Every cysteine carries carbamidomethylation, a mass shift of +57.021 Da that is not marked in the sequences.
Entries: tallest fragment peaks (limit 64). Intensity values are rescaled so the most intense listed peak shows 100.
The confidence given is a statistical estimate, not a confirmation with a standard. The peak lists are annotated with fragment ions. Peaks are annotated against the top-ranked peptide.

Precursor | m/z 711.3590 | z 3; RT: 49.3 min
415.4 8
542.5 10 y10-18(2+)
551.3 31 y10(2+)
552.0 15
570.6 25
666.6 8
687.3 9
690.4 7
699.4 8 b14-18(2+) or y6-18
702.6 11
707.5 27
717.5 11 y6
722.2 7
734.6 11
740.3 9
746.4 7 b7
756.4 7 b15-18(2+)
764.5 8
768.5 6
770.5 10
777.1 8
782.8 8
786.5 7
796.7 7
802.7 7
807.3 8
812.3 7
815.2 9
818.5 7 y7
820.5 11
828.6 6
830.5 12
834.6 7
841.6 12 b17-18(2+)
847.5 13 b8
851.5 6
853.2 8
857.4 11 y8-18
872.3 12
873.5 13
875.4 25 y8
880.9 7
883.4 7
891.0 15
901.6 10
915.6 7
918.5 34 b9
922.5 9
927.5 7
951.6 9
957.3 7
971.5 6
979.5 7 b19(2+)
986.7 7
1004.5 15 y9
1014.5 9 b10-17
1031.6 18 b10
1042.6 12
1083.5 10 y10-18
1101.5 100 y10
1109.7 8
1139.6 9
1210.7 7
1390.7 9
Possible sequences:
1. AIGKDNFTAIPEGTNGIEER, good, 90%
PTMs: none
Chemical formula: C91H146N26O33
Monoisotopic mass: 2131.0546 Da
Precursor error: +0.3 ppm
Explained intensity: 44%
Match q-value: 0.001
From protein: Dihydropyrimidinase-related protein 3 isoform X1 (DPYSL3, A0A6J0UNJ9)
Position in protein: 443-462
Species: Pogona vitticeps
Observed mass: 2131.055 Da
Residues the ladder does not order: A1-F7, N15-E19

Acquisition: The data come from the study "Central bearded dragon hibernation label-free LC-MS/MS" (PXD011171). Sample species: Pogona vitticeps. Proteolysis was carried out with trypsin. Mass spectrometer: Orbitrap Fusion Lumos. Fragment m/z values are accurate only to about 0.5.